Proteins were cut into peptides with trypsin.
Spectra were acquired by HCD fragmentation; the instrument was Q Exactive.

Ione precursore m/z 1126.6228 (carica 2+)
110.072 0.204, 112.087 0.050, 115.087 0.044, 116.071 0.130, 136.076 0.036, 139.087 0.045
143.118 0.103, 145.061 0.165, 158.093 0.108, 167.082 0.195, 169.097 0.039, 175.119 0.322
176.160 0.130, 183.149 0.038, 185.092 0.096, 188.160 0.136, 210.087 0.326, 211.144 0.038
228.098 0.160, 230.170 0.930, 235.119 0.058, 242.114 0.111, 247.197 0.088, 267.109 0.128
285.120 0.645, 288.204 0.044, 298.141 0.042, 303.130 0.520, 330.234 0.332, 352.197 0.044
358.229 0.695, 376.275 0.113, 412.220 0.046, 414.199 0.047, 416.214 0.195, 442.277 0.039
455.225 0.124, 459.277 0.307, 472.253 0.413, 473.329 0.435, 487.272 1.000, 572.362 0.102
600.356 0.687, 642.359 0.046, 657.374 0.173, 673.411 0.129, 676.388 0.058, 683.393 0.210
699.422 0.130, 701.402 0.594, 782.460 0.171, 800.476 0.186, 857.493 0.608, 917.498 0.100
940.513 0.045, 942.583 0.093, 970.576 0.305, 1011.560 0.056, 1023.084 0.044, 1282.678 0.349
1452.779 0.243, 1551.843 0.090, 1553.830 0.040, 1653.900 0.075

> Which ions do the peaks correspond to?
175.119 -> y1, 472.253 -> y4, 642.359 -> y6, 940.513 -> y9, 1011.560 -> y10, 1282.678 -> y13, 1452.779 -> y15, 1551.843 -> y16, 358.229 -> b1, 487.272 -> b2, 600.356 -> b3, 701.402 -> b4, 800.476 -> b5, 857.493 -> b6, 970.576 -> b7, 158.093 -> y1-NH3, 455.225 -> y4-NH3, 683.393 -> b4-H2O, 782.460 -> b5-H2O, 330.234 -> a1, 459.277 -> a2, 572.362 -> a3, 673.411 -> a4, 942.583 -> a7, 167.082 -> int. PS-H2O, 169.097 -> int. PA, 183.149 -> int. LP-CO, 185.092 -> int. PS, 211.144 -> int. LP, 298.141 -> int. PAE, 414.199 -> int. PSSAA, 112.087 -> immonium R-NH3, 230.170 -> cleaved tag

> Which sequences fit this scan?
  [TMT6plex]-QELTVGLPSSAAVQGLPAER (0.99)